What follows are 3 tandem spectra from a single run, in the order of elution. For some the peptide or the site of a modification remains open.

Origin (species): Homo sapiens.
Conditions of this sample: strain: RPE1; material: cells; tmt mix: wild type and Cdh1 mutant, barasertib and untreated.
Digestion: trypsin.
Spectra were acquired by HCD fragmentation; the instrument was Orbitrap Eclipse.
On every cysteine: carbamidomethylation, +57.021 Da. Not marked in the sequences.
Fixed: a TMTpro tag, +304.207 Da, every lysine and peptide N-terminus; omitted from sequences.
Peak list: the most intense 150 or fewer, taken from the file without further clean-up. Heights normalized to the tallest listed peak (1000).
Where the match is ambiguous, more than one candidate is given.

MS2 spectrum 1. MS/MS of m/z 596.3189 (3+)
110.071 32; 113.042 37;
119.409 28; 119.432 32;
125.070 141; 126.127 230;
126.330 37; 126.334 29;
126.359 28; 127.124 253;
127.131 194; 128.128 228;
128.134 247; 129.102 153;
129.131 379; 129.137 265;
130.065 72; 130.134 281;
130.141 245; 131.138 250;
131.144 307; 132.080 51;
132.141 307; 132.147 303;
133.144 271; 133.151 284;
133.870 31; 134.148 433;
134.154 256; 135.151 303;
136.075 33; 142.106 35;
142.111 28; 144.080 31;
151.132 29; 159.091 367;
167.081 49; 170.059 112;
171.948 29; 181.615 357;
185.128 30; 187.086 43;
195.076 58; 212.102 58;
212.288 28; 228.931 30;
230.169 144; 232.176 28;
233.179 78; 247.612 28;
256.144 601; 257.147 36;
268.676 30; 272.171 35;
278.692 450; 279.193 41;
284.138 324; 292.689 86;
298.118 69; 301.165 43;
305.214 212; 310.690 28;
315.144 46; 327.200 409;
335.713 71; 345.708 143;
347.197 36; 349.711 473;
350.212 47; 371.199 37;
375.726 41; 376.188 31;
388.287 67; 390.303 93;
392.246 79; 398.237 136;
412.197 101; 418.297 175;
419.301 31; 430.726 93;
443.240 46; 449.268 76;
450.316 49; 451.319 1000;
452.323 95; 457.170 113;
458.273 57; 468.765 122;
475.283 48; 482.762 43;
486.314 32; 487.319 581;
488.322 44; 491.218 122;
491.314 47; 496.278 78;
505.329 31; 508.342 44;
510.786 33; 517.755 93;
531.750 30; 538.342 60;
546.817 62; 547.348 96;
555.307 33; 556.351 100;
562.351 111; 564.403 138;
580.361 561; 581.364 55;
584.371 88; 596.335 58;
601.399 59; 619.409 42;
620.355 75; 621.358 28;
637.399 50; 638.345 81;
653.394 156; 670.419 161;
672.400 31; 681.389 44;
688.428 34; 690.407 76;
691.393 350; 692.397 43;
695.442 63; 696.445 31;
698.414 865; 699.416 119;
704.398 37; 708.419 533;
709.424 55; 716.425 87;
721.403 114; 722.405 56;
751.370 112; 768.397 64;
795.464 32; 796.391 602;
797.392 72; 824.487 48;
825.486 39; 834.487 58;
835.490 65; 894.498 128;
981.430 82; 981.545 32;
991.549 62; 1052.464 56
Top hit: LS[Phospho]PNPWQEK - 99%
Modifications: phosphorylation on S2
Calculated monoisotopic mass: 1785.9312 Da
Share of listed intensity explained: 64%
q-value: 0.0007
Neutral mass: 1785.935 Da
Assignments:
451.319,y1
580.361,y2
708.419,y3
894.498,y4
991.549,y5
496.278,y5^2+
418.297,b1
796.391,b4
562.351,y2-H2O
690.407,y3-H2O
691.393,y3-NH3
345.708,y3-H2O^2+
487.319,b2-H3PO4
584.371,b3-H3PO4
698.414,b4-H3PO4
795.464,b5-H3PO4
981.545,b6-H3PO4
390.303,a1
768.397,a4
212.102,PN internal
256.144,PW-CO internal
284.138,PW internal
315.144,WQ internal
412.197,PWQ internal
159.091,immonium W
305.214,whole tag
126.127,tag reporter
127.124,tag reporter
127.131,tag reporter
128.128,tag reporter
128.134,tag reporter
129.131,tag reporter
129.137,tag reporter
130.134,tag reporter
130.141,tag reporter
131.138,tag reporter
131.144,tag reporter
132.141,tag reporter
132.147,tag reporter
133.144,tag reporter
133.151,tag reporter
134.148,tag reporter
134.154,tag reporter
135.151,tag reporter
257.147,PW-CO internal isotope
419.301,b1 isotope
452.323,y1 isotope
488.322,b2-H3PO4 isotope
581.364,y2 isotope
692.397,y3-NH3 isotope
699.416,b4-H3PO4 isotope
709.424,y3 isotope
797.392,b4 isotope

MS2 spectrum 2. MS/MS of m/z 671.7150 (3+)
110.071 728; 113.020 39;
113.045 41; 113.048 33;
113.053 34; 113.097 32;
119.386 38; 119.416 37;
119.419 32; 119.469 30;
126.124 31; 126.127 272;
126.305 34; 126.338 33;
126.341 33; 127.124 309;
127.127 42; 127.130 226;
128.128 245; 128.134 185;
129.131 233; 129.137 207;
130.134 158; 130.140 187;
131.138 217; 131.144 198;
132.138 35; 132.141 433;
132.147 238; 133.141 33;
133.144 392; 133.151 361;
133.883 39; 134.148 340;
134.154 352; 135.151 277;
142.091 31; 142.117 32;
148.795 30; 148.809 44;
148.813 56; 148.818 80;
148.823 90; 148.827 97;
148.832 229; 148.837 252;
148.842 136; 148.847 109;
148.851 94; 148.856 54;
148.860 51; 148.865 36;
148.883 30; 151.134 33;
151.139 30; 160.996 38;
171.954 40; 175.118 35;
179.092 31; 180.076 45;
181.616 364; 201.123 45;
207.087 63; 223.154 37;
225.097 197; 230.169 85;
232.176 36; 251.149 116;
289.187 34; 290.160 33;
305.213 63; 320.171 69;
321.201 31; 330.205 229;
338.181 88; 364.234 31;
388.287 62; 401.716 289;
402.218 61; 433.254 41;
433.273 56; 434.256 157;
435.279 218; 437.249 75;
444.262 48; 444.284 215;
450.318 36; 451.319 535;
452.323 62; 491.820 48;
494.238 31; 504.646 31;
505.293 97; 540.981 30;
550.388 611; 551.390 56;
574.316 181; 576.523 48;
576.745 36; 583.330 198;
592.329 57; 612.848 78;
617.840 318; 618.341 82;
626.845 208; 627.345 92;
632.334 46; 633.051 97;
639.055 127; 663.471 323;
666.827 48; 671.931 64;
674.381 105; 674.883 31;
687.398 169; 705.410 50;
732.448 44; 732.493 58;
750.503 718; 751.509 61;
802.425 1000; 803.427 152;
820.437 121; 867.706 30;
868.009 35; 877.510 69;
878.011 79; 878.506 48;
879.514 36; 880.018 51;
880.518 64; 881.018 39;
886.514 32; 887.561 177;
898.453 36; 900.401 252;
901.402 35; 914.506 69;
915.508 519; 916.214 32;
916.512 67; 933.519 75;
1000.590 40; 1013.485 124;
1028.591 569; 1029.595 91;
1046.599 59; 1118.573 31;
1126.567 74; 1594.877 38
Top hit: EAS[Phospho]IDILHSIVK - 99%
Modifications: phosphorylation on S3
Calculated monoisotopic mass: 2012.1204 Da
Share of listed intensity explained: 71%
Neutral mass: 2012.123 Da
Assignments:
451.319,y1
550.388,y2
663.471,y3
750.503,y4
887.561,y5
444.284,y5^2+
434.256,b1
505.293,b2
900.401,b5
1013.485,b6
1126.567,b7
732.493,y4-H2O
435.279,y5-H2O^2+
491.820,y6-H2O^2+
574.316,b3-H3PO4
687.398,b4-H3PO4
802.425,b5-H3PO4
915.508,b6-H3PO4
1028.591,b7-H3PO4
583.330,b8-H3PO4^2+
626.845,b9-H3PO4^2+
666.827,b9-H2O^2+
639.055,parent-H3PO4^3+
201.123,SI internal
207.087,HS-H2O internal
223.154,LH-CO internal
225.097,HS internal
251.149,LH internal
320.171,LHS-H2O internal
338.181,LHS internal
364.234,ILH internal
437.249,HSIV internal
110.071,immonium H
305.213,whole tag
126.124,tag reporter
126.127,tag reporter
127.124,tag reporter
127.127,tag reporter
127.130,tag reporter
128.128,tag reporter
128.134,tag reporter
129.131,tag reporter
129.137,tag reporter
130.134,tag reporter
130.140,tag reporter
131.138,tag reporter
131.144,tag reporter
132.138,tag reporter
132.141,tag reporter
132.147,tag reporter
133.141,tag reporter
133.144,tag reporter
133.151,tag reporter
134.148,tag reporter
134.154,tag reporter
135.151,tag reporter
452.323,y1 isotope
551.390,y2 isotope
627.345,b9-H3PO4^2+ isotope
751.509,y4 isotope
803.427,b5-H3PO4 isotope
901.402,b5 isotope
916.512,b6-H3PO4 isotope
1029.595,b7-H3PO4 isotope

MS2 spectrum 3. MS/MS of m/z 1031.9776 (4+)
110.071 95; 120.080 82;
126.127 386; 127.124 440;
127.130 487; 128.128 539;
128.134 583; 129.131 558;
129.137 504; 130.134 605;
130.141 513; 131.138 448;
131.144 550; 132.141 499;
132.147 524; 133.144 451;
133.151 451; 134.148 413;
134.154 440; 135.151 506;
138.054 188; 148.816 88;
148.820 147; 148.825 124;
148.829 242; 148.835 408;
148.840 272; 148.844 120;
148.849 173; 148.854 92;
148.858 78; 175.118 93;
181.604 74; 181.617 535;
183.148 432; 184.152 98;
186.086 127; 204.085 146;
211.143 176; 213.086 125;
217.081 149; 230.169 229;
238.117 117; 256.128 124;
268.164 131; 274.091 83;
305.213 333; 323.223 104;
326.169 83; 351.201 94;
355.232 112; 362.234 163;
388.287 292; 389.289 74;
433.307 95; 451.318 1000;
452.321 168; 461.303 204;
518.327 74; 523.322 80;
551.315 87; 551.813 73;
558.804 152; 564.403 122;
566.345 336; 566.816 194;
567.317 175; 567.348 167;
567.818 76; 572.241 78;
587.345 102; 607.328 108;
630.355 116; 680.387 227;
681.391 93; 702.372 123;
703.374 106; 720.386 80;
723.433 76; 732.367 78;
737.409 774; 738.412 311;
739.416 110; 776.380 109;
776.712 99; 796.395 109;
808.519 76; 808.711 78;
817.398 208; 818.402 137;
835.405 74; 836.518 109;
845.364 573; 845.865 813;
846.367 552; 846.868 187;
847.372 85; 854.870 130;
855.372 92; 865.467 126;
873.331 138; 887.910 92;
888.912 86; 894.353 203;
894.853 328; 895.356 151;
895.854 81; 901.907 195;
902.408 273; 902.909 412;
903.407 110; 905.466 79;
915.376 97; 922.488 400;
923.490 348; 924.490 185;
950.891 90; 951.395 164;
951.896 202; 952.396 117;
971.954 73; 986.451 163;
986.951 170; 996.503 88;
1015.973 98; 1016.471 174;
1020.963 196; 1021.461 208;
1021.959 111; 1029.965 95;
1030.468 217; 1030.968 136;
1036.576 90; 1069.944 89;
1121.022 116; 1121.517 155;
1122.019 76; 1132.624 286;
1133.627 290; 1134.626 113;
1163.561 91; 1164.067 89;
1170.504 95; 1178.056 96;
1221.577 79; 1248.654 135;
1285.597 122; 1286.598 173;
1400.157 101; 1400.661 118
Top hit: GVGS[Phospho]DDGEDENRGDIPASIS[Phospho]LSEIDPLGQGNDK - 30% or GVGS[Phospho]DDGEDENRGDIPAS[Phospho]ISLSEIDPLGQGNDK - 30% or GVGS[Phospho]DDGEDENRGDIPASISLS[Phospho]EIDPLGQGNDK - 25%
Neutral mass: 4123.881 Da
Assignments (best match):
451.318,y1
566.345,y2
680.387,y3
737.409,y4
865.467,y5
922.488,y6
1132.624,y8
566.816,y8^2+
362.234,b1
461.303,b2
518.327,b3
915.376,b6
894.353,b14^2+
950.891,b15^2+
720.386,y4-NH3
905.466,y6-NH3
587.345,b4-H3PO4
702.372,b5-H3PO4
817.398,b6-H3PO4
845.364,b14-H3PO4^2+
901.907,b15-H3PO4^2+
1069.944,b18-NH3^2+
433.307,a2
238.117,PAS-H2O internal
256.128,PAS internal
268.164,PLG internal
326.169,DIP internal
305.213,whole tag
126.127,tag reporter
127.124,tag reporter
127.130,tag reporter
128.128,tag reporter
128.134,tag reporter
129.131,tag reporter
129.137,tag reporter
130.134,tag reporter
130.141,tag reporter
131.138,tag reporter
131.144,tag reporter
132.141,tag reporter
132.147,tag reporter
133.144,tag reporter
133.151,tag reporter
134.148,tag reporter
134.154,tag reporter
135.151,tag reporter
452.321,y1 isotope
567.317,y8^2+ isotope
567.348,y2 isotope
567.818,y8^2+ 2nd isotope
681.391,y3 isotope
703.374,b5-H3PO4 isotope
738.412,y4 isotope
739.416,y4 2nd isotope
818.402,b6-H3PO4 isotope
845.865,b14-H3PO4^2+ isotope
846.367,b14-H3PO4^2+ 2nd isotope
846.868,b14-H3PO4^2+ 3rd isotope
894.853,b14^2+ isotope
895.356,b14^2+ 2nd isotope
895.854,b14^2+ 3rd isotope
902.408,b15-H3PO4^2+ isotope
902.909,b15-H3PO4^2+ 2nd isotope
903.407,b15-H3PO4^2+ 3rd isotope
923.490,y6 isotope
924.490,y6 2nd isotope
951.395,b15^2+ isotope
951.896,b15^2+ 2nd isotope
952.396,b15^2+ 3rd isotope
1133.627,y8 isotope
1134.626,y8 2nd isotope